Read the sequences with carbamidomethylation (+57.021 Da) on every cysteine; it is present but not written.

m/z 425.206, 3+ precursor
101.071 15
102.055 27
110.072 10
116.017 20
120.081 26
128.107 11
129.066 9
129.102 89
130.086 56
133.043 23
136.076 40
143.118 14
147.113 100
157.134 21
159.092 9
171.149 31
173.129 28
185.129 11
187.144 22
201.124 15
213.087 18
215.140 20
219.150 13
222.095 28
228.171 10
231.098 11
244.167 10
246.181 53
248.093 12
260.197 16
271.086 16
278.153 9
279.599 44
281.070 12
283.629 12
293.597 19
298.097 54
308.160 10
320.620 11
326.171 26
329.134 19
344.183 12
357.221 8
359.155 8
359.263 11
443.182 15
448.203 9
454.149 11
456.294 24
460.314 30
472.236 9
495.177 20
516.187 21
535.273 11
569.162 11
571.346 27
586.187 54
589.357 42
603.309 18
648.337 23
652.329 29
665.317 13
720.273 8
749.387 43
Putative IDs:
- CHQCVETIVK [confident, 99%]
Modified residues: only the fixed ones
Calculated mass: 1272.5955 Da
Matched intensity: 46%
Bond coverage: 7 of 9
Protein: Ankyrin repeat and KH domain-containing protein 1 (ANKHD1, Q8IWZ3)
Residues: 1406-1415
Assigned peaks: 147.113 [y1], 246.181 [y2], 359.263 [y3], 460.314 [y4], 589.357 [y5], 298.097 [b2], 586.187 [b4], 293.597 [b4^2], 129.102 [y1-H2O], 130.086 [y1-NH3], 228.171 [y2-H2O], 571.346 [y5-H2O], 569.162 [b4-NH3], 133.043 [a1], 326.171 [int(ETI-H2O)], 344.183 [int(ETI)], 101.071 [imm. Q], 102.055 [imm. E], 110.072 [imm. H]

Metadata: The material is from Homo sapiens. The sample: material: colorectal tissue, microdissected cells (FFPE); clinical group: adenoma. Proteins were digested with trypsin. Acquired with HCD fragmentation.